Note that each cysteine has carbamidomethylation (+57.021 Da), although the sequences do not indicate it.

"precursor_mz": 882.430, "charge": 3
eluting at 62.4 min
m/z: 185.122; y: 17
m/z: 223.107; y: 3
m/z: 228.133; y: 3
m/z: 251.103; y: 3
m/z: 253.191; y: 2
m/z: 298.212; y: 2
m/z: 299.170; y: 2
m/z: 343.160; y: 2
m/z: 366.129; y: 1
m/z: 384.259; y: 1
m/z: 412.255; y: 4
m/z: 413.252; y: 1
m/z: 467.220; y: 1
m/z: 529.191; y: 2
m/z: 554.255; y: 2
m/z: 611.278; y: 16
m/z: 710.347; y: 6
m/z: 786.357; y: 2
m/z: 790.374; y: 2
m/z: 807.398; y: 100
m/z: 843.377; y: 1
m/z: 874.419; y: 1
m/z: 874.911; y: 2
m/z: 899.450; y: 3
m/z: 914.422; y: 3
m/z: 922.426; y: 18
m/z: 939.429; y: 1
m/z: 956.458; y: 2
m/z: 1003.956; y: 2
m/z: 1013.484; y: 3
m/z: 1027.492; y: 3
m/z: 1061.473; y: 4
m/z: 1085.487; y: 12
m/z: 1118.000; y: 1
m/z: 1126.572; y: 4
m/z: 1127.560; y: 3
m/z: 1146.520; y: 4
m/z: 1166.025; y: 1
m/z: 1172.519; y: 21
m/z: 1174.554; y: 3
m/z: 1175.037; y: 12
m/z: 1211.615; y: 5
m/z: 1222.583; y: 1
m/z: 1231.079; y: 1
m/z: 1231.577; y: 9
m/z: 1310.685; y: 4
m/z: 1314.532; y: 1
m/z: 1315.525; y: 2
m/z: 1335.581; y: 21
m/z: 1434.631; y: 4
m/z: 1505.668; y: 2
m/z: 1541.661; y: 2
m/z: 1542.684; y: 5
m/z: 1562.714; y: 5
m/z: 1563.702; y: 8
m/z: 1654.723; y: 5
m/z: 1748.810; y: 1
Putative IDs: {"AILGGLDEEGKGAVYSYDPVGSYER": "99%"}
Molecular formula: C117H177N29O41
Matched intensity: 67%
Cleavages seen: 15 of 24
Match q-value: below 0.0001
Species: Sordaria macrospora
Neutral mass: 2644.268 Da
Order taken from the database: A1-I2, L6-E9, G10-K11, G12-A13, Y23-R25
Peaks accounted for:
m/z: 185.122; y: 17; assignment: ?
m/z: 223.107; y: 3; assignment: int. YS-CO
m/z: 228.133; y: 3; assignment: int. LGG
m/z: 251.103; y: 3; assignment: int. YS
m/z: 253.191; y: 2; assignment: ?
m/z: 298.212; y: 2; assignment: b3
m/z: 299.170; y: 2; assignment: ?
m/z: 343.160; y: 2; assignment: int. GGLD
m/z: 366.129; y: 1; assignment: int. SYD
m/z: 384.259; y: 1; assignment: a5
m/z: 412.255; y: 4; assignment: b5
m/z: 413.252; y: 1; assignment: ?
m/z: 467.220; y: 1; assignment: y3
m/z: 529.191; y: 2; assignment: int. YSYD
m/z: 554.255; y: 2; assignment: y4
m/z: 611.278; y: 16; assignment: y5
m/z: 710.347; y: 6; assignment: y6
m/z: 786.357; y: 2; assignment: ?
m/z: 790.374; y: 2; assignment: y7-NH3
m/z: 807.398; y: 100; assignment: y7
m/z: 843.377; y: 1; assignment: ?
m/z: 874.419; y: 1; assignment: y16++
m/z: 874.911; y: 2; assignment: ?
m/z: 899.450; y: 3; assignment: ?
m/z: 914.422; y: 3; assignment: ?
m/z: 922.426; y: 18; assignment: y8
m/z: 939.429; y: 1; assignment: ?
m/z: 956.458; y: 2; assignment: ?
m/z: 1003.956; y: 2; assignment: ?
m/z: 1013.484; y: 3; assignment: ?
m/z: 1027.492; y: 3; assignment: ?
m/z: 1061.473; y: 4; assignment: ?
m/z: 1085.487; y: 12; assignment: y9
m/z: 1118.000; y: 1; assignment: ?
m/z: 1126.572; y: 4; assignment: ?
m/z: 1127.560; y: 3; assignment: ?
m/z: 1146.520; y: 4; assignment: ?
m/z: 1166.025; y: 1; assignment: y22-NH3++
m/z: 1172.519; y: 21; assignment: y10
m/z: 1174.554; y: 3; assignment: ?
m/z: 1175.037; y: 12; assignment: ?
m/z: 1211.615; y: 5; assignment: b13
m/z: 1222.583; y: 1; assignment: ?
m/z: 1231.079; y: 1; assignment: y23++
m/z: 1231.577; y: 9; assignment: ?
m/z: 1310.685; y: 4; assignment: b14
m/z: 1314.532; y: 1; assignment: ?
m/z: 1315.525; y: 2; assignment: ?
m/z: 1335.581; y: 21; assignment: y11
m/z: 1434.631; y: 4; assignment: ?
m/z: 1505.668; y: 2; assignment: ?
m/z: 1541.661; y: 2; assignment: ?
m/z: 1542.684; y: 5; assignment: ?
m/z: 1562.714; y: 5; assignment: y14
m/z: 1563.702; y: 8; assignment: ?
m/z: 1654.723; y: 5; assignment: ?
m/z: 1748.810; y: 1; assignment: ?

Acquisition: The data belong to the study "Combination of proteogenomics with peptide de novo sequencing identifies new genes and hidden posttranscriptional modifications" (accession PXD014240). The sample material stems from Sordaria macrospora. Sample conditions: strain: R19027 (wild type); genotype: wild type; genome: PRJNA391581; material: mycelium; time: 7 days; medium: BMM liquid medium; method: trypsin digestion, pH 8. Protease for the digest: trypsin.